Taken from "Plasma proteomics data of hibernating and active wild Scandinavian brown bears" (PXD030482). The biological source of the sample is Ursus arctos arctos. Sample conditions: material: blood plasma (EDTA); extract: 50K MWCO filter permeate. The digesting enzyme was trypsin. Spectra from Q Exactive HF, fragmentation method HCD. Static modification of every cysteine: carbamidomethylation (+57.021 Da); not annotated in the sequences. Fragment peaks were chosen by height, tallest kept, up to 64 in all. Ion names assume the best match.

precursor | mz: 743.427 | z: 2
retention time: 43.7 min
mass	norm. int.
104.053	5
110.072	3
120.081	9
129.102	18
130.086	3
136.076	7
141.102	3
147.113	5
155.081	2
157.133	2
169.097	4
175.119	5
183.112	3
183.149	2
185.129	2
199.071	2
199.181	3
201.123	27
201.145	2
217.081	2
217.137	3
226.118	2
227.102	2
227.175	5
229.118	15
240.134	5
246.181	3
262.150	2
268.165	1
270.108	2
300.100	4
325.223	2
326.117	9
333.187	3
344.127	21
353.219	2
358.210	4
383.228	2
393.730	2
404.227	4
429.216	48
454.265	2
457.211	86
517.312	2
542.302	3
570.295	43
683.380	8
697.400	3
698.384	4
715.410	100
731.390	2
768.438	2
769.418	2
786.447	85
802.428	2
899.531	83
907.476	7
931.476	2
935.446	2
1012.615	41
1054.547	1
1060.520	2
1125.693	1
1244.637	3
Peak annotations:
  104.053 Imm-M
  141.102 int(AP-CO)
  157.133 int(LA-CO)
  169.097 int(AP)
  175.119 y1
  185.129 int(LA)
  199.181 int(IL-CO)
  227.175 int(IL)
  262.150 y2
  333.187 y3
  344.127 b3-NH3
  358.210 y7²⁺
  383.228 int(LAPT)
  393.730 y8²⁺
  404.227 y4
  454.265 int(PTLAA)
  457.211 b4-NH3
  517.312 y5
  570.295 b5-NH3
  683.380 b6-NH3
  697.400 y7-H2O
  698.384 y7-NH3
  715.410 y7
  768.438 y8-H2O
  769.418 y8-NH3
  786.447 y8
  899.531 y9
  1012.615 y10
  1125.693 y11
Best hit: QTMILLAPTLAASR
Confidence: almost certain, 99%
Alternative assignments: nothing close
PTMs: none
Backbone bonds with an ion: 10 of 13
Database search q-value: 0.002
Cleavage: one end was not made by the enzyme
Order not shown by the fragments: Q1-M3, P8-T9